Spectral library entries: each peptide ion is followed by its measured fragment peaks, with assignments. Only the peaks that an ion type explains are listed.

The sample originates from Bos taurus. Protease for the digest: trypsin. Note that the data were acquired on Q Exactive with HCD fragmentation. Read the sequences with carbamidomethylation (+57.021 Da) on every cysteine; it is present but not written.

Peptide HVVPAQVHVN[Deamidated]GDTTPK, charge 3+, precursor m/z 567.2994
MZ 147.113 INT 533 <y1>;
MZ 209.140 INT 981 <a2>;
MZ 226.157 INT 182 <y2-H2O>;
MZ 237.135 INT 999 <b2>;
MZ 244.166 INT 943 <y2>;
MZ 318.192 INT 525 <b3-H2O>;
MZ 336.203 INT 448 <b3>;
MZ 408.193 INT 304 <y8-NH3 2+>;
MZ 434.748 INT 345 <b8 2+>;
MZ 446.262 INT 242 <y4>;
MZ 485.239 INT 215 <y9 2+>;
MZ 561.289 INT 186 <y5>;
MZ 618.300 INT 201 <y6>;
MZ 627.818 INT 197 <b12 2+>;
MZ 632.360 INT 285 <b6>;
MZ 682.849 INT 640 <y13 2+>;
MZ 731.422 INT 353 <b7>;
MZ 732.382 INT 473 <y14 2+>;
MZ 732.886 INT 485 <y14 2+ M+1>;
MZ 733.334 INT 282 <y7>;
MZ 832.405 INT 372 <y8>;
MZ 969.460 INT 323 <y9>
Estimated confidence: secure